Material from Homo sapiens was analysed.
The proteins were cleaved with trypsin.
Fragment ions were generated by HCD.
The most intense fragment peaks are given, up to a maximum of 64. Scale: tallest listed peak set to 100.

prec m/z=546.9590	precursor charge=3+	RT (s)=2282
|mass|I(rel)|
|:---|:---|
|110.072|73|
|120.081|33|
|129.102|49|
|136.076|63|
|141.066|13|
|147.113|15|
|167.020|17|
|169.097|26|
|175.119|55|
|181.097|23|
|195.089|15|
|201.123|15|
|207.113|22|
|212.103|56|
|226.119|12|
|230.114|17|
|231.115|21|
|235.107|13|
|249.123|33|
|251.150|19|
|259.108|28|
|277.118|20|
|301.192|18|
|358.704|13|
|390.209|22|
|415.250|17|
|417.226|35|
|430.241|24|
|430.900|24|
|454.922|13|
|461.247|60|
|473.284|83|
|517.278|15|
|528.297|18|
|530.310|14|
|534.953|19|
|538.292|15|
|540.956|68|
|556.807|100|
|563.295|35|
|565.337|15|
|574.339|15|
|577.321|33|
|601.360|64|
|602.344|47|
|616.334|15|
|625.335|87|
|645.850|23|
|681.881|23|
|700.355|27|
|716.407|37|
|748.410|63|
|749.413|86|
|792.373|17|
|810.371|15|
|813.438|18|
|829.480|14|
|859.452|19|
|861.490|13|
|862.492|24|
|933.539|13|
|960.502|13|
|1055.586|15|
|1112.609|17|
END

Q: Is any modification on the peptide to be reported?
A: Yes, report acetylation on the N-terminus.

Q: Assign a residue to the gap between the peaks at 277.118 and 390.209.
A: Here the gap is 113.091, a match for leucine or isoleucine (L/I) with its residue mass of 113.084.

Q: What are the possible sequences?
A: [+42.0106]-SFLHGPELDKGQLR
Reliability: near certain

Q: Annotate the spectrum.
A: 175.119 (y1) | 473.284 (y4) | 301.192 (y5^2+) | 716.407 (y6) | 358.704 (y6^2+) | 829.480 (y7) | 415.250 (y7^2+) | 1055.586 (y9) | 528.297 (y9^2+) | 1112.609 (y10) | 556.807 (y10^2+) | 625.335 (y11^2+) | 417.226 (y11^3+) | 681.881 (y12^2+) | 454.922 (y12^3+) | 277.118 (b2) | 390.209 (b3) | 810.371 (b7) | 616.334 (y11-H2O^2+) | 259.108 (b2-H2O) | 792.373 (b7-H2O) | 249.123 (a2) | 540.956 (p-H2O^3+) | 195.089 (int HG) | 251.150 (int LH) | 110.072 (imm(H)) | 120.081 (imm(F))